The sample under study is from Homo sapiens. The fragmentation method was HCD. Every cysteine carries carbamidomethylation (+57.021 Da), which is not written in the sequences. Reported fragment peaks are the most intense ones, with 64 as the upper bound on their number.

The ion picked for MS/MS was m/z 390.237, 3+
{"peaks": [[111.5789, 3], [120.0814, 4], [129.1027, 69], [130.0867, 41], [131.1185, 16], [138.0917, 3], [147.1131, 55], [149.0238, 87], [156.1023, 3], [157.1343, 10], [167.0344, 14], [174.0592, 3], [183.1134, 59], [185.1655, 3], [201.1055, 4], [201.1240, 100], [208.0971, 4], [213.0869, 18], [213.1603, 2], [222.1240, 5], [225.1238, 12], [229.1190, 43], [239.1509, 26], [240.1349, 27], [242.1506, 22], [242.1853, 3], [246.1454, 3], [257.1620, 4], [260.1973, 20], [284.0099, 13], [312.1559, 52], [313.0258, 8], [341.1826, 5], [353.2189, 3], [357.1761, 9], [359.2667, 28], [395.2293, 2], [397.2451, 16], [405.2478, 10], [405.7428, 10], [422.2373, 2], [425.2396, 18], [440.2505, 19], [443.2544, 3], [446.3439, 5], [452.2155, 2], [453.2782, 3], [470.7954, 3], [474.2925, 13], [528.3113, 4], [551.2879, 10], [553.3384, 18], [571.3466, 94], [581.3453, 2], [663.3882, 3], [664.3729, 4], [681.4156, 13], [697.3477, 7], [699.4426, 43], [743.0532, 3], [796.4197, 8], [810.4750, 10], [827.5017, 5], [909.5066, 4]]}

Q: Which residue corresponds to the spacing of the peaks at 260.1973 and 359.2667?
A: Difference 99.0694, in line with valine (V) (residue mass 99.0684).

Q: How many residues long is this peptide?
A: Residue count: 10.

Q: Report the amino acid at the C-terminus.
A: Lysine (K).

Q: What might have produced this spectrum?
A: LDLQKPDVIK
Conf.: near certain, 99%
Not ruled out: nothing close

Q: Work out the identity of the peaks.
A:
- 129.1027: y1-H2O
- 130.0867: y1-NH3
- 147.1131: y1
- 185.1655: internal VI-CO
- 201.1240: a2
- 213.0869: internal PD
- 213.1603: internal VI
- 229.1190: b2
- 242.1506: internal LQ
- 242.1853: y2-H2O
- 257.1620: internal QK
- 260.1973: y2
- 312.1559: internal PDV
- 341.1826: internal KPD
- 357.1761: internal DLQ
- 359.2667: y3
- 405.2478: y7-H2O++
- 405.7428: y7-NH3++
- 425.2396: internal PDVI
- 440.2505: internal KPDV
- 470.7954: y8++
- 474.2925: y4
- 528.3113: y9++
- 553.3384: y5-H2O
- 571.3466: y5
- 699.4426: y6
- 810.4750: y7-NH3
- 827.5017: y7
- 909.5066: b8

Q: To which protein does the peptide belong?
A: Centrosomal protein of 85 kDa (CEP85, Q6P2H3), residues 718 to 727.

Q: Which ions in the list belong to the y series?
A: y1, y2, y3, y4, y5, y6, y7, y8 and y9.

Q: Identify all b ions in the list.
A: b2 and b8.